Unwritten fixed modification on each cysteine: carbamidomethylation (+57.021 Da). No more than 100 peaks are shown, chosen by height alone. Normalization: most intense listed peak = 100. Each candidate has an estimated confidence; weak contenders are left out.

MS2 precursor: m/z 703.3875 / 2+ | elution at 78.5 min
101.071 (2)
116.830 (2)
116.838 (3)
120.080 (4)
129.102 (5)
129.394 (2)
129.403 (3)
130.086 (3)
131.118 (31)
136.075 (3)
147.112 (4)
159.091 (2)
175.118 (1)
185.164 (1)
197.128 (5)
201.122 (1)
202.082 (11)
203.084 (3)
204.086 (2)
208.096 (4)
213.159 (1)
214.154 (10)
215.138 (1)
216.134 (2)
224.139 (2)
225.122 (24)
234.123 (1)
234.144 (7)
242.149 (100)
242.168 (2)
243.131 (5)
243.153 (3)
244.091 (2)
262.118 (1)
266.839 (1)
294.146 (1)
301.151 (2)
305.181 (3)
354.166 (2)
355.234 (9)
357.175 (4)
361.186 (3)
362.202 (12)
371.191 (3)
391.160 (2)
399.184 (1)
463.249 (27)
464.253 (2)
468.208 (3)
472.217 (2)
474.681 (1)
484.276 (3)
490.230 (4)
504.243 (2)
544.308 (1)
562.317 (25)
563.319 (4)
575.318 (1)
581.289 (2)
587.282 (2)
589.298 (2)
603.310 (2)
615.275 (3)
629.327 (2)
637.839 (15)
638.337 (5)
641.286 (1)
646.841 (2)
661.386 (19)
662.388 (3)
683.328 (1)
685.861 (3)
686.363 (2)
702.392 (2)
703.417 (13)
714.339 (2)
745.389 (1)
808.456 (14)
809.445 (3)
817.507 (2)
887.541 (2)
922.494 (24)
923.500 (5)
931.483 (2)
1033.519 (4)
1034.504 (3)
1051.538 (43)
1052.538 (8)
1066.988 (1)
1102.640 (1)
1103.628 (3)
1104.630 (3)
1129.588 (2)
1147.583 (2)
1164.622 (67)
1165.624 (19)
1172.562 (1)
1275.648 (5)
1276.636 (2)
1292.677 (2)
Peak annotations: 101.071 imm. Q, 120.080 imm. F, 129.102 y1-H2O, 130.086 y1-NH3, 147.112 y1, 201.122 internal-VT, 214.154 a2, 215.138 internal-IE-CO, 216.134 y2-H2O, 224.139 b2-H2O, 225.122 b2-NH3, 234.123 internal-NF-CO, 234.144 y2, 242.149 b2, 243.131 internal-IE, 243.153 b2 isotope, 244.091 internal-EN, 262.118 internal-NF, 305.181 y3, 355.234 b3, 357.175 internal-IEN, 361.186 internal-NFV, 362.202 y4, 371.191 internal-QIE, 391.160 internal-ENF, 463.249 y5, 464.253 y5 isotope, 484.276 b4, 490.230 internal-ENFV, 504.243 internal-IENF, 544.308 y6-H2O, 562.317 y6, 563.319 y6 isotope, 581.289 b5-NH3, 637.839 y12-H2O^2, 638.337 y12-H2O^2 isotope, 646.841 y12^2, 661.386 y7, 662.388 y7 isotope, 745.389 b6, 808.456 y8, 922.494 y9, 923.500 y9 isotope, 1033.519 y10-H2O, 1034.504 y10-NH3, 1051.538 y10, 1052.538 y10 isotope, 1164.622 y11, 1165.624 y11 isotope, 1275.648 y12-NH3, 1292.677 y12
Top hit: IQIENFVVTGASK
Confidence in the match: very strong, 99%
Modifications: none
Formula: C63H104N16O20
Calculated mass: 1404.7613 Da
Bonds covered: 12 of 12
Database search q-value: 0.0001
Measured neutral mass: 1404.760 Da
Residues whose order the peaks leave open: none

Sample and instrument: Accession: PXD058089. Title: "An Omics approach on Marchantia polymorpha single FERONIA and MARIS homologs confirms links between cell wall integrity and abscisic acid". Taxonomy: Marchantia polymorpha. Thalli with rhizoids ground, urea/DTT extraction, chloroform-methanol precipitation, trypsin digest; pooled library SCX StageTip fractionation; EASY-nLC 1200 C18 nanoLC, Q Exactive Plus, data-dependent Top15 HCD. Sample details: run type: fraction series; material: thallus with rhizoids; pooled conditions: Tak-1, Tak-2, Mpfer-1, Mpmri-1; extract: strong cation exchange fractionation; fraction: SCX fraction 6. For digestion, trypsin was used. Instrument used: Q Exactive Plus. Fragmentation used: HCD.